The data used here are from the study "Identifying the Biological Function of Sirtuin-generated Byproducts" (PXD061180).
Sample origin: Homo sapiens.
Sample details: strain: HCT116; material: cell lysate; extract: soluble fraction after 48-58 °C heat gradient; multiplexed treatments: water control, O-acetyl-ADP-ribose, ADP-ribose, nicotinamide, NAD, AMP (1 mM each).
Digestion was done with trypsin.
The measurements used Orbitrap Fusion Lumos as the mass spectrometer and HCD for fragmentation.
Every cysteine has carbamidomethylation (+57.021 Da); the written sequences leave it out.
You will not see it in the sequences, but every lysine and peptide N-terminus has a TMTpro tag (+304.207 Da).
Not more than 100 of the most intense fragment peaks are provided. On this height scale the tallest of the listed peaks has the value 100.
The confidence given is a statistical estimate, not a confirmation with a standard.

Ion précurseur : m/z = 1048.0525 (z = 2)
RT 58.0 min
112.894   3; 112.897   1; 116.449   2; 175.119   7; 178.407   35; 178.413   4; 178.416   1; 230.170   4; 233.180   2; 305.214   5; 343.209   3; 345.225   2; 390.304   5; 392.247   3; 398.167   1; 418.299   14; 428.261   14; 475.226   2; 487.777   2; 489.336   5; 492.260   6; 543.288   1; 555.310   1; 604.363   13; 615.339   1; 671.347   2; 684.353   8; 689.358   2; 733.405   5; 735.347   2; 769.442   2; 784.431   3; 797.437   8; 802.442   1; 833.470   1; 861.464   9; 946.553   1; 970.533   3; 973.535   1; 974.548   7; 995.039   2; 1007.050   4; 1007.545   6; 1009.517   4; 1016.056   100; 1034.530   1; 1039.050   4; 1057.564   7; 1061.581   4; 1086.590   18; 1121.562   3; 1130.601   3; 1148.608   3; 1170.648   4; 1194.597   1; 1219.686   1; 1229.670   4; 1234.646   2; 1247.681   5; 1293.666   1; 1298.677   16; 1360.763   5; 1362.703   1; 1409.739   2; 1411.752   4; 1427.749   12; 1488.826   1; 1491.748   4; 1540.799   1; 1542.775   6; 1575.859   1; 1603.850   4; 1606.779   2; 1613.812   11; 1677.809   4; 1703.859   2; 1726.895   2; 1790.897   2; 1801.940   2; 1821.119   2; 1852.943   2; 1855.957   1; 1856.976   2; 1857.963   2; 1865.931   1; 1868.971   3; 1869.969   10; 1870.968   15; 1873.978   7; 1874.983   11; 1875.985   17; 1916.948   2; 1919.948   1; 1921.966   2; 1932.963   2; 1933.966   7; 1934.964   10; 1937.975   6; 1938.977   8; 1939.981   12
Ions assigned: 175.12 (y1 +R), 345.23 (y3 +AV), 492.26 (y4 +M(ox)), 735.35 (y6 +QD), 1034.53 (y9 +SVI), 1121.56 (y10 +S), 1234.65 (y11 +L), 1362.70 (y12 +Q), 1491.75 (y13 +E), 1606.78 (y14 +D), 1677.81 (y15 +A), 418.30 (b1 +L), 489.34 (b2 +A), 604.36 (b3 +D), 733.41 (b4 +E), 861.46 (b5 +Q), 974.55 (b6 +L), 1061.58 (b7 +S), 1148.61 (b8 +S), 1247.68 (b9 +V), 1360.76 (b10 +I), 1488.83 (b11 +Q), 1603.85 (b12 +D), 428.26 (y4-CH4SO), 543.29 (y5-CH4SO), 671.35 (y6-CH4SO), 784.43 (y7-CH4SO), 970.53 (y9-CH4SO), 1057.56 (y10-CH4SO), 1170.65 (y11-CH4SO), 1427.75 (y13-CH4SO), 1542.78 (y14-CH4SO), 1613.81 (y15-CH4SO), 1130.60 (b8-H2O), 1229.67 (b9-H2O), 390.30 (a1), 833.47 (a5), 946.55 (a6), 1219.69 (a9), 1575.86 (a12), 1016.06 (precursor-CH4SO 2+), 1039.05 (precursor-H2O 2+), 305.21 (intact tag)
Putative IDs:
1. LADEQLSSVIQDM(ox)AVR [0.99]
Monoisotopic mass: 2094.0952 Da | Backbone bonds with an ion: 14 of 15 | Protein match: sn-1-specific diacylglycerol lipase ABHD11 (ABHD11, Q8NFV4) | Protein positions: 192-207 | Organism: Homo sapiens | Residues whose order the peaks leave open: A14-V15